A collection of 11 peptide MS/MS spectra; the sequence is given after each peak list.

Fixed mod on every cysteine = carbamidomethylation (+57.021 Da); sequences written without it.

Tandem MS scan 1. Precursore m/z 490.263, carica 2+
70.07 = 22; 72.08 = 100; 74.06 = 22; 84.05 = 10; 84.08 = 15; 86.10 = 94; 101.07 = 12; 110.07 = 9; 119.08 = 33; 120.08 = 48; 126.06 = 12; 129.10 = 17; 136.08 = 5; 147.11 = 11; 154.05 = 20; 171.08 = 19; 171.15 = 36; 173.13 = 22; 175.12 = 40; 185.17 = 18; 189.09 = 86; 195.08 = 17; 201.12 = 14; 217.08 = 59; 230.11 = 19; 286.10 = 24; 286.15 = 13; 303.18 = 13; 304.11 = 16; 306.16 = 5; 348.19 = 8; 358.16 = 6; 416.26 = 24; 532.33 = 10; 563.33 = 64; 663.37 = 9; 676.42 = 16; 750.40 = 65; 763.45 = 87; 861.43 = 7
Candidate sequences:
- SESLFLQR, high, 99%
Formula: C43H70N12O14; Matched intensity: 57%; Source protein: Large ribosomal subunit protein eL24-related N-terminal domain-containing protein (SMACR_02879, A0A8S8ZWC4); Location: 36-43; Organism: Sordaria macrospora
Assigned peaks:
70.07 = 22 = none; 72.08 = 100 = none; 74.06 = 22 = none; 84.05 = 10 = Imm-E-18; 84.08 = 15 = none; 86.10 = 94 = Imm-L/I; 101.07 = 12 = Imm-Q; 110.07 = 9 = none; 119.08 = 33 = none; 120.08 = 48 = Imm-F; 126.06 = 12 = none; 129.10 = 17 = none; 136.08 = 5 = none; 147.11 = 11 = none; 154.05 = 20 = none; 171.08 = 19 = none; 171.15 = 36 = none; 173.13 = 22 = internal SL-28; 175.12 = 40 = y1; 185.17 = 18 = none; 189.09 = 86 = a2; 195.08 = 17 = none; 201.12 = 14 = internal SL; 217.08 = 59 = b2; 230.11 = 19 = none; 286.10 = 24 = b3-18; 286.15 = 13 = none; 303.18 = 13 = y2; 304.11 = 16 = b3; 306.16 = 5 = none; 348.19 = 8 = internal SLF; 358.16 = 6 = none; 416.26 = 24 = y3; 532.33 = 10 = none; 563.33 = 64 = y4; 663.37 = 9 = none; 676.42 = 16 = y5; 750.40 = 65 = none; 763.45 = 87 = y6; 861.43 = 7 = none

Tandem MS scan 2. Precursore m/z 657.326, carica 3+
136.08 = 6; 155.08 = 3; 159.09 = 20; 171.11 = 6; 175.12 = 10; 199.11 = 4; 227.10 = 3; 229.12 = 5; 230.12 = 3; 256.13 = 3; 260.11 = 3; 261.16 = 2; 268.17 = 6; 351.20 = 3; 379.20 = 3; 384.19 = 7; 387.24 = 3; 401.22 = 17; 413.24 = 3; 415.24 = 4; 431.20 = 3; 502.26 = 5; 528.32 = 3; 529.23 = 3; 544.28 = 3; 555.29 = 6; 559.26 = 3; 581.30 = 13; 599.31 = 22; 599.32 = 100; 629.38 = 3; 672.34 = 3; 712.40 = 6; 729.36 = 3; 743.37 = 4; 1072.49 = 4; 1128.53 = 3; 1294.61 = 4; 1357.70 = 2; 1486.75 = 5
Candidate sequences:
- IDALMQAVDDWIPTPER, high, 99%
Formula: C87H136N22O28S; Matched intensity: 71%; Source protein: Elongation factor Tu (SMACR_02588, A0A8S8ZRP3); Location: 279-295; Organism: Sordaria macrospora
Assigned peaks:
136.08 = 6 = none; 155.08 = 3 = none; 159.09 = 20 = Imm-W; 171.11 = 6 = internal AV; 175.12 = 10 = y1; 199.11 = 4 = internal PT; 227.10 = 3 = internal PE; 229.12 = 5 = b2; 230.12 = 3 = none; 256.13 = 3 = none; 260.11 = 3 = internal MQ; 261.16 = 2 = none; 268.17 = 6 = none; 351.20 = 3 = none; 379.20 = 3 = none; 384.19 = 7 = y3-17; 387.24 = 3 = none; 401.22 = 17 = y3; 413.24 = 3 = b4; 415.24 = 4 = none; 431.20 = 3 = internal DALM; 502.26 = 5 = y4; 528.32 = 3 = none; 529.23 = 3 = none; 544.28 = 3 = b5; 555.29 = 6 = none; 559.26 = 3 = none; 581.30 = 13 = y5-18; 599.31 = 22 = none; 599.32 = 100 = y5; 629.38 = 3 = none; 672.34 = 3 = b6; 712.40 = 6 = y6; 729.36 = 3 = none; 743.37 = 4 = b7; 1072.49 = 4 = b10; 1128.53 = 3 = y9; 1294.61 = 4 = none; 1357.70 = 2 = none; 1486.75 = 5 = none

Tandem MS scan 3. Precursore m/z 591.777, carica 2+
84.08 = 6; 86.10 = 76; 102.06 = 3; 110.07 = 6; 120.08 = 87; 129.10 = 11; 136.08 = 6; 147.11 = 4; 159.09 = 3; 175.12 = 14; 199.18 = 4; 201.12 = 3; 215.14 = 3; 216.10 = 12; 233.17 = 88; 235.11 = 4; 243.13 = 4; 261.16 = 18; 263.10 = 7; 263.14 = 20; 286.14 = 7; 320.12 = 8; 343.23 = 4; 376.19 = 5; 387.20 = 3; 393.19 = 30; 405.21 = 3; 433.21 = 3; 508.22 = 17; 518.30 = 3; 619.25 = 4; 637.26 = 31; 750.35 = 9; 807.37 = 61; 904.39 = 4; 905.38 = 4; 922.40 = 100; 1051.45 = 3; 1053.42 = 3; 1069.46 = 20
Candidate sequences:
- LFDGLEDSMR, high, 99%
Formula: C50H79N13O18S; Matched intensity: 87%; Source protein: GMP synthase [glutamine-hydrolyzing] (SMACR_09163, A0A8S8ZY63); Location: 133-142; Organism: Sordaria macrospora
Assigned peaks:
84.08 = 6 = none; 86.10 = 76 = Imm-L/I; 102.06 = 3 = Imm-E; 110.07 = 6 = none; 120.08 = 87 = Imm-F; 129.10 = 11 = none; 136.08 = 6 = none; 147.11 = 4 = none; 159.09 = 3 = none; 175.12 = 14 = y1; 199.18 = 4 = none; 201.12 = 3 = none; 215.14 = 3 = internal LE-28; 216.10 = 12 = none; 233.17 = 88 = a2; 235.11 = 4 = internal FD-28; 243.13 = 4 = internal LE; 261.16 = 18 = b2; 263.10 = 7 = internal FD; 263.14 = 20 = none; 286.14 = 7 = internal DGL; 320.12 = 8 = internal FDG; 343.23 = 4 = none; 376.19 = 5 = b3; 387.20 = 3 = none; 393.19 = 30 = y3; 405.21 = 3 = a4; 433.21 = 3 = b4; 508.22 = 17 = y4; 518.30 = 3 = none; 619.25 = 4 = y5-18; 637.26 = 31 = y5; 750.35 = 9 = y6; 807.37 = 61 = y7; 904.39 = 4 = y8-18; 905.38 = 4 = none; 922.40 = 100 = y8; 1051.45 = 3 = y9-18; 1053.42 = 3 = none; 1069.46 = 20 = y9

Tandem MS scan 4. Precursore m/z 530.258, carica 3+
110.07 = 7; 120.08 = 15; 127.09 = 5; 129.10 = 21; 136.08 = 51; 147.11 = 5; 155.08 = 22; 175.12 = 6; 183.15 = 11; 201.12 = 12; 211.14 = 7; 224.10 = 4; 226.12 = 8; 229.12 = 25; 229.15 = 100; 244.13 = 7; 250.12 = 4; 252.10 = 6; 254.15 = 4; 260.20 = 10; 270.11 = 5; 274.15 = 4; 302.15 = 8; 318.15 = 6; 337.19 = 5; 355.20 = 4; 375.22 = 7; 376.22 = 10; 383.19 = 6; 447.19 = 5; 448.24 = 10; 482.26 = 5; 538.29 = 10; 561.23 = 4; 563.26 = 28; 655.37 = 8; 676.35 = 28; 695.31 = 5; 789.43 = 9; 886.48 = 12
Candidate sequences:
- VEVPGYENYYDKL, fairly high, 90%
Formula: C74H105N15O24; Matched intensity: 28%; Source protein: Elongation factor 2 (SMACR_00852, A0A8S9A7J5); Location: 832-844; Organism: Sordaria macrospora
Assigned peaks:
110.07 = 7 = none; 120.08 = 15 = none; 127.09 = 5 = none; 129.10 = 21 = none; 136.08 = 51 = Imm-Y; 147.11 = 5 = none; 155.08 = 22 = none; 175.12 = 6 = none; 183.15 = 11 = none; 201.12 = 12 = a2; 211.14 = 7 = none; 224.10 = 4 = none; 226.12 = 8 = none; 229.12 = 25 = b2; 229.15 = 100 = none; 244.13 = 7 = none; 250.12 = 4 = none; 252.10 = 6 = none; 254.15 = 4 = internal VPG; 260.20 = 10 = y2; 270.11 = 5 = none; 274.15 = 4 = none; 302.15 = 8 = none; 318.15 = 6 = none; 337.19 = 5 = none; 355.20 = 4 = none; 375.22 = 7 = y3; 376.22 = 10 = none; 383.19 = 6 = internal EVPG; 447.19 = 5 = internal PGYE; 448.24 = 10 = none; 482.26 = 5 = b5; 538.29 = 10 = y4; 561.23 = 4 = internal PGYEN; 563.26 = 28 = none; 655.37 = 8 = none; 676.35 = 28 = none; 695.31 = 5 = none; 789.43 = 9 = none; 886.48 = 12 = none

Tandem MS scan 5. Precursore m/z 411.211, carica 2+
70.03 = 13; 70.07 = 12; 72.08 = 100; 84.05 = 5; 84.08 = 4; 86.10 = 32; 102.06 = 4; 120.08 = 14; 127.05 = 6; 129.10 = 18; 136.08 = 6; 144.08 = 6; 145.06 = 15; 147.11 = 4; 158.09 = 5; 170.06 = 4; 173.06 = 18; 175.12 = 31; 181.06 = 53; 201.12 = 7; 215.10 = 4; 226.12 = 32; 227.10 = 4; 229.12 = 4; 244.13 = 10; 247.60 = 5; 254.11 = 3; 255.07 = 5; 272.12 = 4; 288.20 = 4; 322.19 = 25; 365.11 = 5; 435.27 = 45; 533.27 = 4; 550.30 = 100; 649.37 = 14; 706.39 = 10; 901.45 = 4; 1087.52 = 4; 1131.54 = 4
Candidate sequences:
- VGDDFIR, fairly high, 95%
Formula: C36H56N10O12; Matched intensity: 62%; Source protein: ABC transporter domain-containing protein (SMACR_07892, A0A8S8ZDT3); Location: 285-291; Organism: Sordaria macrospora
Assigned peaks:
70.03 = 13 = none; 70.07 = 12 = none; 72.08 = 100 = Imm-V; 84.05 = 5 = none; 84.08 = 4 = none; 86.10 = 32 = Imm-L/I; 102.06 = 4 = none; 120.08 = 14 = Imm-F; 127.05 = 6 = none; 129.10 = 18 = a2; 136.08 = 6 = none; 144.08 = 6 = none; 145.06 = 15 = internal GD-28; 147.11 = 4 = none; 158.09 = 5 = y1-17; 170.06 = 4 = none; 173.06 = 18 = internal GD; 175.12 = 31 = y1; 181.06 = 53 = none; 201.12 = 7 = none; 215.10 = 4 = none; 226.12 = 32 = none; 227.10 = 4 = none; 229.12 = 4 = none; 244.13 = 10 = a3; 247.60 = 5 = none; 254.11 = 3 = b3-18; 255.07 = 5 = none; 272.12 = 4 = b3; 288.20 = 4 = y2; 322.19 = 25 = none; 365.11 = 5 = none; 435.27 = 45 = y3; 533.27 = 4 = y4-17; 550.30 = 100 = y4; 649.37 = 14 = none; 706.39 = 10 = none; 901.45 = 4 = none; 1087.52 = 4 = none; 1131.54 = 4 = none

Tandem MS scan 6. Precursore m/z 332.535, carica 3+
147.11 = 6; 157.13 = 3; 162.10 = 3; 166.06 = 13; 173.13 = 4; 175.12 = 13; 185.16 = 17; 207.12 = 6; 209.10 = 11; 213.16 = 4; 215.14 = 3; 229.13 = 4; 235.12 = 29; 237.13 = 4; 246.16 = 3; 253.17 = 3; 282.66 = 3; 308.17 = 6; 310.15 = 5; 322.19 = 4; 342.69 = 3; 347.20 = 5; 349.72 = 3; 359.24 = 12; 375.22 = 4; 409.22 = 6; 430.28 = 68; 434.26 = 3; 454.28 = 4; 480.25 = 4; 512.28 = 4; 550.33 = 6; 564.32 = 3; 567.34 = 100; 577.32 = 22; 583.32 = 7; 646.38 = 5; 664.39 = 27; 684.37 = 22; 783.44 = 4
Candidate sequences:
- VLVTAHVEK, high, 99%
Formula: C45H78N12O13; Matched intensity: 16%; Source protein: Presequence protease, mitochondrial (SMACR_03974, A0A8S9A2H5); Location: 749-757; Organism: Sordaria macrospora
Assigned peaks:
147.11 = 6 = y1; 157.13 = 3 = none; 162.10 = 3 = none; 166.06 = 13 = none; 173.13 = 4 = none; 175.12 = 13 = none; 185.16 = 17 = a2; 207.12 = 6 = none; 209.10 = 11 = none; 213.16 = 4 = b2; 215.14 = 3 = none; 229.13 = 4 = none; 235.12 = 29 = none; 237.13 = 4 = none; 246.16 = 3 = none; 253.17 = 3 = none; 282.66 = 3 = none; 308.17 = 6 = none; 310.15 = 5 = none; 322.19 = 4 = none; 342.69 = 3 = y6^2+; 347.20 = 5 = none; 349.72 = 3 = none; 359.24 = 12 = none; 375.22 = 4 = y3; 409.22 = 6 = none; 430.28 = 68 = none; 434.26 = 3 = none; 454.28 = 4 = none; 480.25 = 4 = none; 512.28 = 4 = y4; 550.33 = 6 = none; 564.32 = 3 = none; 567.34 = 100 = none; 577.32 = 22 = none; 583.32 = 7 = y5; 646.38 = 5 = none; 664.39 = 27 = none; 684.37 = 22 = y6; 783.44 = 4 = y7

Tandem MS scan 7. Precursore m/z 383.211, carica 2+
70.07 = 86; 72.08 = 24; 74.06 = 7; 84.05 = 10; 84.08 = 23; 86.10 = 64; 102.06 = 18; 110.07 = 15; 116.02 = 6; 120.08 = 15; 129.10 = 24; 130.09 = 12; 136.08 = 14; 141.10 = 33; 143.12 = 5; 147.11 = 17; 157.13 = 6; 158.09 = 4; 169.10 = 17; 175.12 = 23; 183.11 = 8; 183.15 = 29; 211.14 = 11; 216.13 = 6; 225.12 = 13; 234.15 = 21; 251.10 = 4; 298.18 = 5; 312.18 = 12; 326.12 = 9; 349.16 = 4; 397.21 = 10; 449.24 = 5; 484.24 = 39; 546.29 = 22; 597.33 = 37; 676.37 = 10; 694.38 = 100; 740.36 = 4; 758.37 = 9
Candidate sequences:
- APLSYSK, high, 99%
Formula: C35H56N8O11; Matched intensity: 72%; Source protein: 40S ribosomal protein S9 (SMACR_05394, A0A8S8ZKU2); Location: 2-8; Organism: Sordaria macrospora
Assigned peaks:
70.07 = 86 = Imm-P; 72.08 = 24 = none; 74.06 = 7 = none; 84.05 = 10 = none; 84.08 = 23 = Imm-K-17; 86.10 = 64 = Imm-L/I; 102.06 = 18 = none; 110.07 = 15 = none; 116.02 = 6 = none; 120.08 = 15 = none; 129.10 = 24 = y1-18; 130.09 = 12 = y1-17; 136.08 = 14 = Imm-Y; 141.10 = 33 = a2; 143.12 = 5 = none; 147.11 = 17 = y1; 157.13 = 6 = none; 158.09 = 4 = none; 169.10 = 17 = b2; 175.12 = 23 = none; 183.11 = 8 = none; 183.15 = 29 = internal PL-28; 211.14 = 11 = internal PL; 216.13 = 6 = y2-18; 225.12 = 13 = none; 234.15 = 21 = y2; 251.10 = 4 = internal SY; 298.18 = 5 = internal PLS; 312.18 = 12 = none; 326.12 = 9 = none; 349.16 = 4 = none; 397.21 = 10 = y3; 449.24 = 5 = none; 484.24 = 39 = y4; 546.29 = 22 = none; 597.33 = 37 = y5; 676.37 = 10 = y6-18; 694.38 = 100 = y6; 740.36 = 4 = none; 758.37 = 9 = none

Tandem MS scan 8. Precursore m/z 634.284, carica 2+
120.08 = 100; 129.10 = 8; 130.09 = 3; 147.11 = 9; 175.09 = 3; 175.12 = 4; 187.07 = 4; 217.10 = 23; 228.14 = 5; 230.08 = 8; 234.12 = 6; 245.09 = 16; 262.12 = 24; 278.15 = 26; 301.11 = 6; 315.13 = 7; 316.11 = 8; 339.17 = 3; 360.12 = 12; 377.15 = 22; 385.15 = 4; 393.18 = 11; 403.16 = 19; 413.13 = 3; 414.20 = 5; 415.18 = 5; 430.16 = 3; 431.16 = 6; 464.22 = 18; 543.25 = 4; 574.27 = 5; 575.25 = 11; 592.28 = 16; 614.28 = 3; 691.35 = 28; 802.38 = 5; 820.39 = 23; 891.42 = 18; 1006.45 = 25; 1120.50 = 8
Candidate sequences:
- FNDAEVQADMK, high, 99%
Formula: C53H82N14O20S; Matched intensity: 87%; Source protein: Heat shock protein 70 (SMACR_08900, A0A8S8ZGZ7); Location: 76-86; Organism: Sordaria macrospora
Assigned peaks:
120.08 = 100 = Imm-F; 129.10 = 8 = y1-18; 130.09 = 3 = y1-17; 147.11 = 9 = y1; 175.09 = 3 = none; 175.12 = 4 = none; 187.07 = 4 = internal DA; 217.10 = 23 = none; 228.14 = 5 = internal VQ; 230.08 = 8 = internal ND; 234.12 = 6 = a2; 245.09 = 16 = b2-17; 262.12 = 24 = b2; 278.15 = 26 = y2; 301.11 = 6 = internal NDA; 315.13 = 7 = internal QAD; 316.11 = 8 = internal DAE; 339.17 = 3 = none; 360.12 = 12 = b3-17; 377.15 = 22 = b3; 385.15 = 4 = none; 393.18 = 11 = y3; 403.16 = 19 = none; 413.13 = 3 = none; 414.20 = 5 = internal VQAD; 415.18 = 5 = internal DAEV; 430.16 = 3 = internal NDAE; 431.16 = 6 = b4-17; 464.22 = 18 = y4; 543.25 = 4 = none; 574.27 = 5 = y5-18; 575.25 = 11 = y5-17; 592.28 = 16 = y5; 614.28 = 3 = none; 691.35 = 28 = y6; 802.38 = 5 = y7-18; 820.39 = 23 = y7; 891.42 = 18 = y8; 1006.45 = 25 = y9; 1120.50 = 8 = y10

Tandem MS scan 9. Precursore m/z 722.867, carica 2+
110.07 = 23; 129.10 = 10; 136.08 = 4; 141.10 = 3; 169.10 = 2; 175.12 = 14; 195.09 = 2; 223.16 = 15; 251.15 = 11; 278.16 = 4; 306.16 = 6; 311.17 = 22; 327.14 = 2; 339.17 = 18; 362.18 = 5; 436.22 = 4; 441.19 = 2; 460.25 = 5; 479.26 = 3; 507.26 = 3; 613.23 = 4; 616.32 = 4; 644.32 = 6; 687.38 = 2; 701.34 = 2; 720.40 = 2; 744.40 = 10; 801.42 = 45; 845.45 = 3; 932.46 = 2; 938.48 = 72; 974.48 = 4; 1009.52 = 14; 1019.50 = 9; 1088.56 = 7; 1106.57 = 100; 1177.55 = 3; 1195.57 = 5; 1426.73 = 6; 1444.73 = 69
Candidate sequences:
- (pyro)-QAGVPAHGGGGIGLDR, high, 99%
Formula: C61H97N21O20; Matched intensity: 83%; Source protein: Aspartate--tRNA ligase, cytoplasmic (SMACR_00193, A0A8S9A0Y6); Location: 547-562; Organism: Sordaria macrospora
Assigned peaks:
110.07 = 23 = Imm-H; 129.10 = 10 = none; 136.08 = 4 = none; 141.10 = 3 = internal PA-28; 169.10 = 2 = internal PA; 175.12 = 14 = y1; 195.09 = 2 = internal HG; 223.16 = 15 = none; 251.15 = 11 = none; 278.16 = 4 = none; 306.16 = 6 = internal PAH; 311.17 = 22 = a4; 327.14 = 2 = none; 339.17 = 18 = b4; 362.18 = 5 = none; 436.22 = 4 = b5; 441.19 = 2 = none; 460.25 = 5 = y4; 479.26 = 3 = a6; 507.26 = 3 = b6; 613.23 = 4 = none; 616.32 = 4 = a7; 644.32 = 6 = b7; 687.38 = 2 = y7; 701.34 = 2 = b8; 720.40 = 2 = none; 744.40 = 10 = y8; 801.42 = 45 = y9; 845.45 = 3 = none; 932.46 = 2 = none; 938.48 = 72 = y10; 974.48 = 4 = none; 1009.52 = 14 = y11; 1019.50 = 9 = none; 1088.56 = 7 = y12-18; 1106.57 = 100 = y12; 1177.55 = 3 = none; 1195.57 = 5 = none; 1426.73 = 6 = none; 1444.73 = 69 = parent

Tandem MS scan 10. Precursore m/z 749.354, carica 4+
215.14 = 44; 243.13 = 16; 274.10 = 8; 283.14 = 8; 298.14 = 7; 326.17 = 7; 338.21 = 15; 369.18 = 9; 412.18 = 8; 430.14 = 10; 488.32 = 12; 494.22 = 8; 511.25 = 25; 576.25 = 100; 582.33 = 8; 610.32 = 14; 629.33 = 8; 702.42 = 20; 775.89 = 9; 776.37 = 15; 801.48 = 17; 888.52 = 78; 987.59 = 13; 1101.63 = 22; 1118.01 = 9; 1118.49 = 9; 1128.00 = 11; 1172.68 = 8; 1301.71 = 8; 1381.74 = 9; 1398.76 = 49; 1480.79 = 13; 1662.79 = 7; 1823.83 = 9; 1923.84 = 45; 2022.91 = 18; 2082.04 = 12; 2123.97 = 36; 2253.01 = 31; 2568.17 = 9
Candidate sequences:
- EIIADSIETVTCAQHHDANISIPGCDK, fairly high, 90%
Formula: C124H200N36O46S2; Matched intensity: 50%; Source protein: dihydroxy-acid dehydratase (SMACR_02039, A0A8S8ZSF6); Location: 142-168; Organism: Sordaria macrospora
Assigned peaks:
215.14 = 44 = a2; 243.13 = 16 = b2; 274.10 = 8 = internal ADS; 283.14 = 8 = none; 298.14 = 7 = none; 326.17 = 7 = none; 338.21 = 15 = b3-18; 369.18 = 9 = none; 412.18 = 8 = none; 430.14 = 10 = internal PGCD; 488.32 = 12 = none; 494.22 = 8 = none; 511.25 = 25 = none; 576.25 = 100 = y5; 582.33 = 8 = none; 610.32 = 14 = none; 629.33 = 8 = b6; 702.42 = 20 = none; 775.89 = 9 = none; 776.37 = 15 = y7; 801.48 = 17 = none; 888.52 = 78 = none; 987.59 = 13 = none; 1101.63 = 22 = none; 1118.01 = 9 = y20-18^2+; 1118.49 = 9 = y20-17^2+; 1128.00 = 11 = none; 1172.68 = 8 = none; 1301.71 = 8 = none; 1381.74 = 9 = none; 1398.76 = 49 = none; 1480.79 = 13 = none; 1662.79 = 7 = y15; 1823.83 = 9 = none; 1923.84 = 45 = y17; 2022.91 = 18 = y18; 2082.04 = 12 = none; 2123.97 = 36 = y19; 2253.01 = 31 = y20; 2568.17 = 9 = y23

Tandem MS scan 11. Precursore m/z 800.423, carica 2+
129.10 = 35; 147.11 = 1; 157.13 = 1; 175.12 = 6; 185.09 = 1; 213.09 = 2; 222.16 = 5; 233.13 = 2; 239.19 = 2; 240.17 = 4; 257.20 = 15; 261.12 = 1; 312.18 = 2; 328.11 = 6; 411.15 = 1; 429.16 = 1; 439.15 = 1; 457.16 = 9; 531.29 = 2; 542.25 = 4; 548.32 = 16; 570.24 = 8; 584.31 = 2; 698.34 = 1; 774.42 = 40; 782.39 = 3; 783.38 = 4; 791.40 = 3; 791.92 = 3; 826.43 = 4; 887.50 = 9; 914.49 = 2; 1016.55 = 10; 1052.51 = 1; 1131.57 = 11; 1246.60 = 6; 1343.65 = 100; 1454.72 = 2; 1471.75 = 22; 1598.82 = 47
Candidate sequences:
- KKPDDELPEPYLR, high, 99%
Formula: C72H114N18O23; Matched intensity: 71%; Source protein: Uncharacterized protein (SMACR_00711, A0A8S8ZSX0); Location: 124-136; Organism: Sordaria macrospora
Assigned peaks:
129.10 = 35 = none; 147.11 = 1 = none; 157.13 = 1 = none; 175.12 = 6 = y1; 185.09 = 1 = internal PD-28; 213.09 = 2 = internal PD; 222.16 = 5 = none; 233.13 = 2 = internal PY-28; 239.19 = 2 = b2-18; 240.17 = 4 = b2-17; 257.20 = 15 = b2; 261.12 = 1 = internal PY; 312.18 = 2 = none; 328.11 = 6 = internal PDD; 411.15 = 1 = none; 429.16 = 1 = none; 439.15 = 1 = none; 457.16 = 9 = internal PDDE; 531.29 = 2 = y4-17; 542.25 = 4 = none; 548.32 = 16 = y4; 570.24 = 8 = internal PDDEL; 584.31 = 2 = b5; 698.34 = 1 = none; 774.42 = 40 = y6; 782.39 = 3 = none; 783.38 = 4 = none; 791.40 = 3 = none; 791.92 = 3 = parent-17^2+; 826.43 = 4 = b7; 887.50 = 9 = y7; 914.49 = 2 = none; 1016.55 = 10 = y8; 1052.51 = 1 = none; 1131.57 = 11 = y9; 1246.60 = 6 = y10; 1343.65 = 100 = y11; 1454.72 = 2 = y12-17; 1471.75 = 22 = y12; 1598.82 = 47 = none

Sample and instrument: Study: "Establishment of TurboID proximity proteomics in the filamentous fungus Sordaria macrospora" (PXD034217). The sample was taken from Sordaria macrospora. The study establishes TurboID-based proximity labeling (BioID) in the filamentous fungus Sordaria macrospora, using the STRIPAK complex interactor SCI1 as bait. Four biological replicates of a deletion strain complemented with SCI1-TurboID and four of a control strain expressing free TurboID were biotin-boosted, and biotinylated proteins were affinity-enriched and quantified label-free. The protease used was trypsin. Tandem mass spectra were obtained on Q Exactive HF. Charge deconvolution was applied to those fragments whose charge was readable.